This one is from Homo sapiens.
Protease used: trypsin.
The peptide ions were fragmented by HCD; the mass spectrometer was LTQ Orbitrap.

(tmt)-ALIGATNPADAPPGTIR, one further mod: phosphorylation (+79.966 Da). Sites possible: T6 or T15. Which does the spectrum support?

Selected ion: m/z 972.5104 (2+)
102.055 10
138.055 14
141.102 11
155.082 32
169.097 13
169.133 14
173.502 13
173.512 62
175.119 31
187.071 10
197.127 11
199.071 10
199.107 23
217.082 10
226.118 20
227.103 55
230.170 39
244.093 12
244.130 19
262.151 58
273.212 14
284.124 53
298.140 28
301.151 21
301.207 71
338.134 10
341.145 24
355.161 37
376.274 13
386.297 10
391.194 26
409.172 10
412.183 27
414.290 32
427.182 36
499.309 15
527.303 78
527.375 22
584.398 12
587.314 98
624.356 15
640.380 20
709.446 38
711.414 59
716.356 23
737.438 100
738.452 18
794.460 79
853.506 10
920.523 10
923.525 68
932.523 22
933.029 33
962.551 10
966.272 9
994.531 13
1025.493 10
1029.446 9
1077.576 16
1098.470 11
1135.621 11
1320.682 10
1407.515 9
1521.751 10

The site of modification is T6; the peptide is (tmt)-ALIGAT(ph)NPADAPPGTIR. When tested against y6 at 640.380, y7 at 711.414 and y10 at 994.531, the placement at T6 holds and the placement at T15 does not.

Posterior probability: 99%
Fragment matches:
175.119: y1
640.380: y6
711.414: y7
994.531: y10
301.207: b1
414.290: b2
527.375: b3
584.398: b4
1135.621: b10-H3PO4
273.212: a1
386.297: a2
923.525: parent-H3PO4^2+
284.124: internal PAD
355.161: internal PADA
230.170: tag ion